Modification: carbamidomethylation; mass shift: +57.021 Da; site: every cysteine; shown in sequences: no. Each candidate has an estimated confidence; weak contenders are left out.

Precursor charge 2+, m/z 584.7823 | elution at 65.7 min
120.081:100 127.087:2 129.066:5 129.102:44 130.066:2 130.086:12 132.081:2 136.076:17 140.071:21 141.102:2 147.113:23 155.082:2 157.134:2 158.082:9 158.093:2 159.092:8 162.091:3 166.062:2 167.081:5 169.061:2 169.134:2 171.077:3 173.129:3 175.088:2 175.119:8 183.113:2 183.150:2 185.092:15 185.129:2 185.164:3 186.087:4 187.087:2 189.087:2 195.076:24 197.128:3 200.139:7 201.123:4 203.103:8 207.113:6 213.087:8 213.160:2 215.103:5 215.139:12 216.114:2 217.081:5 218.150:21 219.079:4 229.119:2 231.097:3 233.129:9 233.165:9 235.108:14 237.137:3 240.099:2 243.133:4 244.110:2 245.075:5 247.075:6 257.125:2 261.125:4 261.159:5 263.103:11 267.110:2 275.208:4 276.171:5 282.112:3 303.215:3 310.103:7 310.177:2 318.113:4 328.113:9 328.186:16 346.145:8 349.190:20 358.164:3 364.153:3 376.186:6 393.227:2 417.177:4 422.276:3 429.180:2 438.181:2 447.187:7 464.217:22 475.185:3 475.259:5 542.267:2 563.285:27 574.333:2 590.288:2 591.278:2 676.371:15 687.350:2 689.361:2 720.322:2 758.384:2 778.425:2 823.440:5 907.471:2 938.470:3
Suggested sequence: ETDFIVDMAK (99%)
Modified residues: none; Chemical formula: C51H81N11O18S; Theoretical neutral mass: 1167.5482 Da; Precursor error: +1.6 ppm; Protein match: PpiC domain-containing protein (TDE_2526, Q73JW1); Species: Treponema denticola; Neutral mass: 1167.550 Da; Order taken from the database: E1-T2
Interpreted peaks: 120.081 -> immonium F; 129.102 -> y1-H2O; 130.086 -> y1-NH3; 147.113 -> y1; 185.164 -> int IV-CO; 189.087 -> int TD-CO; 200.139 -> y2-H2O; 201.123 -> y2-NH3; 203.103 -> a2; 213.087 -> b2-H2O; 213.160 -> int IV; 215.103 -> int VD; 217.081 -> int TD; 218.150 -> y2; 219.079 -> int DM-CO; 231.097 -> b2; 233.165 -> int FI-CO; 235.108 -> int DF-CO; 247.075 -> int DM; 261.159 -> int FI; 263.103 -> int DF; 318.113 -> int DMA; 328.113 -> b3-H2O; 328.186 -> int IVD; 346.145 -> int VDM; 349.190 -> y3; 364.153 -> int TDF; 376.186 -> int DFI; 417.177 -> int VDMA; 447.187 -> y4-NH3; 464.217 -> y4; 475.185 -> b4-H2O; 475.259 -> int DFIV; 563.285 -> y5; 676.371 -> y6; 823.440 -> y7; 938.470 -> y8

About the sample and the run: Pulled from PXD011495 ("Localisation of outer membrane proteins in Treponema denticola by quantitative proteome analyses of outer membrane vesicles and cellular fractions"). The sample comes from Treponema denticola ATCC 35405. The sample: strain: ATCC 35405. The digest was prepared with trypsin. Analysis was carried out on Q Exactive.